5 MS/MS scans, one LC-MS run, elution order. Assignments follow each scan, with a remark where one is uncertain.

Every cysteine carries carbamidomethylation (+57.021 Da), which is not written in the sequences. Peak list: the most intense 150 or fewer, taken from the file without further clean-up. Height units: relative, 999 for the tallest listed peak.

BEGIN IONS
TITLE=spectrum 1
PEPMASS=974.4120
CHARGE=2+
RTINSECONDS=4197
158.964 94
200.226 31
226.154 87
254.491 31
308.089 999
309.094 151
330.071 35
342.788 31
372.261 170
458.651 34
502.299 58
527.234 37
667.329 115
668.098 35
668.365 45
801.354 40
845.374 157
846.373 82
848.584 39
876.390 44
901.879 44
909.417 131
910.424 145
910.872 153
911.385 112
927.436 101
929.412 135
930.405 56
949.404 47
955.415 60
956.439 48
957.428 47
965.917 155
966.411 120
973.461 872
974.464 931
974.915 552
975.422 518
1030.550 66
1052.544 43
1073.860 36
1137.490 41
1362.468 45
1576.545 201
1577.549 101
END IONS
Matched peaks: 372.261 -> y3 +PKK; 1362.468 -> b12; 1576.545 -> b14 +VD; 927.436 -> y8-H2O; 1577.549 -> b14 13C
Candidate sequences: {"RAAEDDDDDEDDVDPKK": "60%", "anything else": "40%"}

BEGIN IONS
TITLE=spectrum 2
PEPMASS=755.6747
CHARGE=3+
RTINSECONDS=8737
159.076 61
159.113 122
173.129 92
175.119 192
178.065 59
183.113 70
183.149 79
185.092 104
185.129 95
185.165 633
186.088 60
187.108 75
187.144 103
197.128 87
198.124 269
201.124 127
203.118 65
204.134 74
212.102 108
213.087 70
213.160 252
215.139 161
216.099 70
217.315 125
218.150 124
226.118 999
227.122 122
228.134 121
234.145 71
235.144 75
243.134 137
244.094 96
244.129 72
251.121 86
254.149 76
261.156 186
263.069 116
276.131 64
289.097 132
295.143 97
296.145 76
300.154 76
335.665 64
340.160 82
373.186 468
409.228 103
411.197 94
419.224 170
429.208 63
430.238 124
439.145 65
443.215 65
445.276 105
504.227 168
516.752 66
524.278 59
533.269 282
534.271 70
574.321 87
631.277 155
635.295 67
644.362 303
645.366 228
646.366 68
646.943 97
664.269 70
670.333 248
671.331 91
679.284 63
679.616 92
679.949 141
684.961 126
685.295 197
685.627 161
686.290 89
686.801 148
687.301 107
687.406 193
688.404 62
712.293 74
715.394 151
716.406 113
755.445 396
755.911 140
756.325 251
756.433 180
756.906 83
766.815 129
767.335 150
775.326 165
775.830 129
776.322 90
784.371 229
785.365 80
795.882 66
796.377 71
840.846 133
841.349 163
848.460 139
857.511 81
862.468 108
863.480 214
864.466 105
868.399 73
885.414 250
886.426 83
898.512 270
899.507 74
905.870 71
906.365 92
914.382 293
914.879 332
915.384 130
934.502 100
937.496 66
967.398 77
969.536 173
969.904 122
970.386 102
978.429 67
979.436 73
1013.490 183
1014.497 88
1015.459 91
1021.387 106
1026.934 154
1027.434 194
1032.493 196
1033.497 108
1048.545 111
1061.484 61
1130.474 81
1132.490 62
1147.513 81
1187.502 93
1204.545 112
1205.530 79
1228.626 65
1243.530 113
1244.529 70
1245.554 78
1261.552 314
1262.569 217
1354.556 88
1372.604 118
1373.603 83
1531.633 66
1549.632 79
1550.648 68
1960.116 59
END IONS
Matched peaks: 204.134 -> y2 +GK; 261.156 -> y3 +G; 419.224 -> y5 +GT; 533.269 -> y6 +N; 670.333 -> y7 +H; 335.665 -> y7++; 784.371 -> y8 +N; 885.414 -> y9 +T; 443.215 -> y9++; 1032.493 -> y10 +F; 516.752 -> y10++; 1147.513 -> y11 +D; 1204.545 -> y12 +G; 1261.552 -> y13 +G; 631.277 -> y13++; 1549.632 -> y15 +CQ; 775.326 -> y15++; 840.846 -> y16++ +M; 914.382 -> y17++ +F; 1026.934 -> y19++ +PQ; 684.961 -> y19+++; 213.160 -> b2 +VI; 1061.484 -> b9; 187.108 -> y2-NH3; 244.129 -> y3-NH3; 767.335 -> y8-NH3; 868.399 -> y9-NH3; 1015.459 -> y10-NH3; 1130.474 -> y11-NH3; 1187.502 -> y12-NH3; 1243.530 -> y13-H2O; 1372.604 -> y14-NH3; 686.801 -> y14-NH3++; 1531.633 -> y15-H2O; 766.815 -> y15-NH3++; 905.870 -> y17-NH3++; 969.904 -> y18-NH3++; 185.165 -> a2; 1033.497 -> a9; 216.099 -> GTG internal; 373.186 -> PQF internal; 439.145 -> FMC internal; 504.227 -> PQFM internal; 534.271 -> y6 13C; 671.331 -> y7 13C; 685.295 -> y19+++ 13C; 685.627 -> y19+++ 13C2; 687.301 -> y14-NH3++ 13C; 775.830 -> y15++ 13C; 841.349 -> y16++ 13C; 906.365 -> y17-NH3++ 13C; 914.879 -> y17++ 13C; 915.384 -> y17++ 13C2; 1027.434 -> y19++ 13C; 1244.529 -> y13-H2O 13C; 1373.603 -> y14-NH3 13C; 1550.648 -> y15 13C
Candidate sequences: {"VIPQFMCQGGDFTNHNGTGGK": "99%"}
Monoisotopic mass: 2264.0103 Da
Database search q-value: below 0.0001

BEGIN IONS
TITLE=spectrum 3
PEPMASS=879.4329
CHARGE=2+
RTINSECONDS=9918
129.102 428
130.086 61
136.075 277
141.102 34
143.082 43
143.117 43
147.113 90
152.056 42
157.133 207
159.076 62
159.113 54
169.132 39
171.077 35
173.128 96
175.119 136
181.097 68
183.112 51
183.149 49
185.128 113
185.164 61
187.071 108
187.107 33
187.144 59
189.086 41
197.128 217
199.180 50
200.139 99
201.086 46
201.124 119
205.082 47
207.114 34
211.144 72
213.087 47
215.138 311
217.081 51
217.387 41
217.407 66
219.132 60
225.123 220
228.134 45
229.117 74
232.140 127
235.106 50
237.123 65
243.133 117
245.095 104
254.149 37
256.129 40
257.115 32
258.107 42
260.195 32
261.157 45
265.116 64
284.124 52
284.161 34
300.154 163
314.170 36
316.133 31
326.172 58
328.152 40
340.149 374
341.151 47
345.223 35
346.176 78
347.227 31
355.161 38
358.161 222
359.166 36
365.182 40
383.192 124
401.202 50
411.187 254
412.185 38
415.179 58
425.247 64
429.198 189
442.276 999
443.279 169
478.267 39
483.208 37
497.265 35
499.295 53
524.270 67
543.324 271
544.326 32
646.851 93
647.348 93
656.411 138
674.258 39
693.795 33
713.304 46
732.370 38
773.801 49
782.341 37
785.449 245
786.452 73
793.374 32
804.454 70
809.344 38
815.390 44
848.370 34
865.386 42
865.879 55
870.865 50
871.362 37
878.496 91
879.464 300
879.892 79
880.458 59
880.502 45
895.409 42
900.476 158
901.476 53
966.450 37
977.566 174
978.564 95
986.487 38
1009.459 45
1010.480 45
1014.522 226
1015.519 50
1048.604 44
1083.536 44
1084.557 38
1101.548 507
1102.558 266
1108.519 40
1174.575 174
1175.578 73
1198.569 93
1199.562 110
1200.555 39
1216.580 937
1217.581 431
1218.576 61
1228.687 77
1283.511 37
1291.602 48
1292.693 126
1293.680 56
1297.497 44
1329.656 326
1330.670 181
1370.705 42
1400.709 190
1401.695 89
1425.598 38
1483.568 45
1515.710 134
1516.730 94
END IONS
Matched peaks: 175.119 -> y1 +R; 232.140 -> y2 +G; 345.223 -> y3 +L; 442.276 -> y4 +P; 543.324 -> y5 +T; 656.411 -> y6 +L; 785.449 -> y7 +E; 900.476 -> y8 +D; 1014.522 -> y9 +N; 1101.548 -> y10 +S; 1216.580 -> y11 +D; 1329.656 -> y12 +L; 1400.709 -> y13 +A; 243.133 -> b2 +EL; 358.161 -> b3 +D; 429.198 -> b4 +A; 425.247 -> y4-NH3; 1083.536 -> y10-H2O; 1198.569 -> y11-H2O; 1199.562 -> y11-NH3; 225.123 -> b2-H2O; 340.149 -> b3-H2O; 411.187 -> b4-H2O; 524.270 -> b5-H2O; 215.138 -> a2; 401.202 -> a4; 157.133 -> AL-CO internal; 159.076 -> DA-CO internal; 183.149 -> PL-CO internal; 185.128 -> AL internal; 187.071 -> DA internal; 201.124 -> LD-CO internal; 211.144 -> PL internal; 229.117 -> LD internal; 300.154 -> LDA internal; 415.179 -> DALD internal; 341.151 -> b3-H2O 13C; 359.166 -> b3 13C; 443.279 -> y4 13C; 544.326 -> y5 13C; 786.452 -> y7 13C; 901.476 -> y8 13C; 1015.519 -> y9 13C; 1102.558 -> y10 13C; 1217.581 -> y11 13C; 1218.576 -> y11 13C2; 1330.670 -> y12 13C
Candidate sequences: {"ELDALDSNDELTPLGR": "99%"}
Monoisotopic mass: 1756.8479 Da
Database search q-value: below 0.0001

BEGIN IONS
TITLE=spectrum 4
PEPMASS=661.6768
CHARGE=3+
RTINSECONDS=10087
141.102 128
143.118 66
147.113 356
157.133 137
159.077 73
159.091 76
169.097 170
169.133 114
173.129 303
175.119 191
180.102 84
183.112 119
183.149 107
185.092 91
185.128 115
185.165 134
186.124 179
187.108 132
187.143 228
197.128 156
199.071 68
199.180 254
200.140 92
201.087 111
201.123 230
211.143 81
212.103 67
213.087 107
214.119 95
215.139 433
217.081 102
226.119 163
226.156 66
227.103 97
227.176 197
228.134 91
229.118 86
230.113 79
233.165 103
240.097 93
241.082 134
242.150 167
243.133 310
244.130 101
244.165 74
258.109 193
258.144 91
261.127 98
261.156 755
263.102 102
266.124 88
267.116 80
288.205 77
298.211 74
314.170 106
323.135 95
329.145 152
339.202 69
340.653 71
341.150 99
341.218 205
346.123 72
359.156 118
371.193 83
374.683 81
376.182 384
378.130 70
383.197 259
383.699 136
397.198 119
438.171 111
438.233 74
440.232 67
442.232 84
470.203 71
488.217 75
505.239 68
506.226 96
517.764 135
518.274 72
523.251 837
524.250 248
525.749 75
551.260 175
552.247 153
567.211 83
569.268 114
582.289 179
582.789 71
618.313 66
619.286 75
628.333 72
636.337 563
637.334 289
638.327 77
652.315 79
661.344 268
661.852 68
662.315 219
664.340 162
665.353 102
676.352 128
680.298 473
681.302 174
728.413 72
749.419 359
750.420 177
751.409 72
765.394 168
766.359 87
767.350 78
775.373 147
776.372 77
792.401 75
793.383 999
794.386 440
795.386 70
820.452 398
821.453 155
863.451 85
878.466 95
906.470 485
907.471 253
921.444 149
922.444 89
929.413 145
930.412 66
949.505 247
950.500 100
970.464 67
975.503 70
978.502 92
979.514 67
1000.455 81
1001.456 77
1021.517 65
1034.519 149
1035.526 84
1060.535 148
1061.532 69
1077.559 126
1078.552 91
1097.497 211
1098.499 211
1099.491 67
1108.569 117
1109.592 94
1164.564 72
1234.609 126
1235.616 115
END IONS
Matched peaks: 147.113 -> y1 +K; 261.156 -> y2 +N; 376.182 -> y3 +D; 523.251 -> y4 +F; 636.337 -> y5 +I; 749.419 -> y6 +L; 820.452 -> y7 +A; 949.505 -> y8 +E; 1077.559 -> y9 +Q; 243.133 -> b2 +LE; 552.247 -> b5 +GDH; 680.298 -> b6 +Q; 340.653 -> b6++; 793.383 -> b7 +L; 397.198 -> b7++; 906.470 -> b8 +I; 1034.519 -> b9 +Q; 517.764 -> b9++; 582.289 -> b10++ +E; 1234.609 -> b11 +A; 244.130 -> y2-NH3; 359.156 -> y3-NH3; 505.239 -> y4-H2O; 506.226 -> y4-NH3; 1060.535 -> y9-NH3; 775.373 -> b7-H2O; 665.353 -> b12-H2O++; 215.139 -> a2; 765.394 -> a7; 157.133 -> AL-CO internal; 185.128 -> AL internal; 199.180 -> LI-CO internal; 201.087 -> EA internal; 227.176 -> LI internal; 230.113 -> QE-CO internal; 240.097 -> QE-H2O internal; 242.150 -> QL internal; 258.109 -> QE internal; 263.102 -> FD internal; 266.124 -> HQ internal; 298.211 -> ALI internal; 314.170 -> EAL internal; 329.145 -> QEA internal; 371.193 -> IQE internal; 438.171 -> GDHQ internal; 442.232 -> IQEA internal; 524.250 -> y4 13C; 582.789 -> b10++ 13C; 637.334 -> y5 13C; 681.302 -> b6 13C; 750.420 -> y6 13C; 776.372 -> b7-H2O 13C; 794.386 -> b7 13C; 795.386 -> b7 13C2; 821.453 -> y7 13C; 907.471 -> b8 13C; 950.500 -> y8 13C; 1035.526 -> b9 13C; 1061.532 -> y9-NH3 13C; 1235.616 -> b11 13C
Candidate sequences: {"LEGDHQLIQEALIFDNK": "99%"}
Monoisotopic mass: 1982.0109 Da
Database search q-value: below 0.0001

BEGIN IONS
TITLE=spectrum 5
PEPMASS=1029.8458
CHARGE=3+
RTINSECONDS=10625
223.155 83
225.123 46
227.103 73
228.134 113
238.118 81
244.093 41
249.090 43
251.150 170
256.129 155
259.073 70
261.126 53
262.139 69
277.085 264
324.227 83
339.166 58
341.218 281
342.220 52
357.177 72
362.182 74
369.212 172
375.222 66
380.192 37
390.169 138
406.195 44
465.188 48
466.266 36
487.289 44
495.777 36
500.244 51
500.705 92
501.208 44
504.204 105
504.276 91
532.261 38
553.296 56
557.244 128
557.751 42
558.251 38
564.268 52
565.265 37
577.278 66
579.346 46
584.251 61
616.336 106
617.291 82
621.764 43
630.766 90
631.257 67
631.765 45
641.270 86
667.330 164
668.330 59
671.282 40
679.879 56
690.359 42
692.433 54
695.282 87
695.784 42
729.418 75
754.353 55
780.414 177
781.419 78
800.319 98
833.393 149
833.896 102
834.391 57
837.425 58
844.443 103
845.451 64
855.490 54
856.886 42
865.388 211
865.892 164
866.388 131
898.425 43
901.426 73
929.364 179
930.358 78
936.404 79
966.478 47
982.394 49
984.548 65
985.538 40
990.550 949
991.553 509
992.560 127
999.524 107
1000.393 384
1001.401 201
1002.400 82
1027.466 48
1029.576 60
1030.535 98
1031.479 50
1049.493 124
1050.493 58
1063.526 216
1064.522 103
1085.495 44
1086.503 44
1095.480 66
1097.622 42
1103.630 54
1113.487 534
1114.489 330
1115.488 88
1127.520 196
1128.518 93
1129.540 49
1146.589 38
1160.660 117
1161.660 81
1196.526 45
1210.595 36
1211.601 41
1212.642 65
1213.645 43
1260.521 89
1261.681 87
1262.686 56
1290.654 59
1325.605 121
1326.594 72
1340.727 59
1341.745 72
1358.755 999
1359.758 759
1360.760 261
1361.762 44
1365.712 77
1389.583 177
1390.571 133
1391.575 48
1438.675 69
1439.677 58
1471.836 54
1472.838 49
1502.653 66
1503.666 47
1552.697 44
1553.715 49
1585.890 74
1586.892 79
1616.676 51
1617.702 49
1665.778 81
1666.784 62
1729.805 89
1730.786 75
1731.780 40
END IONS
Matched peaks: 262.139 -> y2 +DK; 375.222 -> y3 +L; 667.330 -> y5 +YE; 780.414 -> y6 +L; 990.550 -> y8 +PI; 495.777 -> y8++; 1103.630 -> y9 +I; 1160.660 -> y10 +G; 1261.681 -> y11 +T; 1358.755 -> y12 +P; 679.879 -> y12++; 1471.836 -> y13 +L; 1585.890 -> y14 +N; 251.150 -> b2 +HL; 380.192 -> b3 +E; 584.251 -> b5 +GM(+15.99); 671.282 -> b6 +S; 800.319 -> b7 +E; 929.364 -> b8 +E; 465.188 -> b8++; 1000.393 -> b9 +A; 500.705 -> b9++; 1113.487 -> b10 +I; 557.244 -> b10++; 1260.521 -> b11 +M(+15.99); 630.766 -> b11++; 1389.583 -> b12 +E; 695.282 -> b12++; 1502.653 -> b13 +L; 1616.676 -> b14 +N; 865.388 -> b15++ +L; 1049.493 -> b19++; 1340.727 -> y12-H2O; 1341.745 -> y12-NH3; 362.182 -> b3-H2O; 936.404 -> b9-CH4SO; 982.394 -> b9-H2O; 1095.480 -> b10-H2O; 1196.526 -> b11-CH4SO; 621.764 -> b11-H2O++; 1552.697 -> b14-CH4SO; 1665.778 -> b15-CH4SO; 856.886 -> b15-NH3++; 223.155 -> a2; 1085.495 -> a10; 228.134 -> LN internal; 238.118 -> PTG-H2O internal; 249.090 -> M(+15.99)E-CO internal; 256.129 -> PTG internal; 259.073 -> M(+15.99)E-H2O internal; 261.126 -> IM(+15.99) internal; 277.085 -> M(+15.99)E internal; 324.227 -> IPI internal; 339.166 -> ELN-H2O internal; 341.218 -> LNL internal; 357.177 -> ELN internal; 369.212 -> LPTG internal; 390.169 -> IM(+15.99)E internal; 406.195 -> LYE internal; 466.266 -> PTGIP internal; 487.289 -> PILY internal; 579.346 -> PTGIPI internal; 616.336 -> PILYE internal; 729.418 -> PILYEL internal; 342.220 -> LNL internal 13C; 501.208 -> b9++ 13C; 557.751 -> b10++ 13C; 558.251 -> b10++ 13C2; 668.330 -> y5 13C; 695.784 -> b12++ 13C; 781.419 -> y6 13C; 865.892 -> b15++ 13C; 866.388 -> b15++ 13C2; 991.553 -> y8 13C; 992.560 -> y8 13C2; 1001.401 -> b9 13C; 1002.400 -> b9 13C2; 1086.503 -> a10 13C; 1114.489 -> b10 13C; 1115.488 -> b10 13C2; 1161.660 -> y10 13C; 1262.686 -> y11 13C; 1359.758 -> y12 13C; 1360.760 -> y12 13C2; 1361.762 -> y12 13C3; 1472.838 -> y13 13C; 1503.666 -> b13 13C; 1586.892 -> y14 13C; 1666.784 -> b15-CH4SO 13C
Candidate sequences: {"HLEGM(+15.99)SEEAIM(+15.99)ELNLPTGIPILYELDK": "99%"}
Monoisotopic mass: 3086.5192 Da
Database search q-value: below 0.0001

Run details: Organism: Danio rerio. TCA precipitation, PreOmics iST tryptic digestion, C18 nanoLC (180 min gradient), Q Exactive Plus DDA top10 positive mode, label-free spectral counts. Sample details: material: whole brain homogenate. Proteolysis: trypsin.